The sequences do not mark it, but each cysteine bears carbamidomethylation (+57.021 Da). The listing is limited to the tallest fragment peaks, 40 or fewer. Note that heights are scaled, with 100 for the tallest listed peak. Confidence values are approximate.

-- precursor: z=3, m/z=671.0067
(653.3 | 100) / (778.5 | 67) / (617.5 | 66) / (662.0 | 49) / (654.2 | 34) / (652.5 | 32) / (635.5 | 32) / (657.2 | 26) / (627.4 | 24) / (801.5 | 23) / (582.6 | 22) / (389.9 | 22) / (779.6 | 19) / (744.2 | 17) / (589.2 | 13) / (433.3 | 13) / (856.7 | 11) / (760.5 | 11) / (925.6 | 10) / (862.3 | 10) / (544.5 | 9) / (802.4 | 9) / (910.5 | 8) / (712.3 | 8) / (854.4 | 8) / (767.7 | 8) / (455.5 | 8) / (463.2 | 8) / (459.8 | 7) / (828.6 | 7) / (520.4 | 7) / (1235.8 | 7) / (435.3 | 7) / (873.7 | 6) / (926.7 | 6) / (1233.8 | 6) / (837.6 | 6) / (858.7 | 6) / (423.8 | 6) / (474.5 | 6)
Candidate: (+26)-EGNFDLVGNNFPVFFIR [85%]
Modifications: an acetaldehyde adduct on the N-terminus; Calculated mass: 2009.9999 Da; Mass error: -0.8 ppm; Observed mass: 2009.998 Da; Order not shown by the fragments: E1-F4, L6-V7, G8-N9, P12-V13, I16-R17
Peak labels: y6++ = 389.9; y3 = 435.3; b4 = 474.5; y8++ = 520.4; y4 = 582.6; b5 = 589.2; b11++ = 617.5; y12++ = 712.3; y6-H2O or y13-H2O++ = 760.5; y6 = 778.5; y6 13C = 779.6; b7 = 801.5; b7 13C = 802.4; b15++ = 862.3; y7 = 925.6; y7 13C = 926.7; b11 = 1233.8

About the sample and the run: The sample was taken from Arabidopsis thaliana. Digested with trypsin. The mass spectrometer used for acquisition was LTQ Orbitrap Velos. Fragment tolerance: 0.5 m/z.